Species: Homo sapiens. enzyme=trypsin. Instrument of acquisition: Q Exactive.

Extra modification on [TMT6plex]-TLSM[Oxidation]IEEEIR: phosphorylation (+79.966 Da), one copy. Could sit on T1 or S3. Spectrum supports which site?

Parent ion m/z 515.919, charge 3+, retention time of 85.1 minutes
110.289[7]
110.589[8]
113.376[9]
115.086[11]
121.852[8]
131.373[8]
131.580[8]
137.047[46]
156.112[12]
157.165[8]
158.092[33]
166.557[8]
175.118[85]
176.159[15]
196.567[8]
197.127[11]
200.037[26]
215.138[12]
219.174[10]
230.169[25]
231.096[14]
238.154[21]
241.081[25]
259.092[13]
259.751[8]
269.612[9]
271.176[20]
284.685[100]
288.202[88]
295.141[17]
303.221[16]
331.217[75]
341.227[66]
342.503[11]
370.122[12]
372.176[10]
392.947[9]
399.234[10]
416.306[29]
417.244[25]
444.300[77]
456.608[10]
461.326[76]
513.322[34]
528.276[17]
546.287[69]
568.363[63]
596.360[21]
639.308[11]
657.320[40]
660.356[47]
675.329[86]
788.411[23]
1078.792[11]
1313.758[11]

The site of modification is S3; the peptide is [TMT6plex]-TLS[Phospho]M[Oxidation]IEEEIR. Checked against b1 at 331.217 and b2 at 444.300: S3 fits, no fit for T1.

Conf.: secure, 99%
Assignments:
m/z 158.092: y1-NH3
m/z 175.118: y1
m/z 230.169: tag ion
m/z 231.096: internal-EE-CO
m/z 241.081: internal-EE-H2O
m/z 259.092: internal-EE
m/z 271.176: y2-NH3
m/z 288.202: y2
m/z 303.221: a1
m/z 331.217: b1
m/z 372.176: internal-IEE
m/z 399.234: y3-H2O
m/z 416.306: a2
m/z 417.244: y3
m/z 444.300: b2
m/z 513.322: b3-H3PO4
m/z 528.276: y4-H2O
m/z 546.287: y4
m/z 657.320: y5-H2O
m/z 660.356: b4-H3PO4
m/z 675.329: y5
m/z 788.411: y6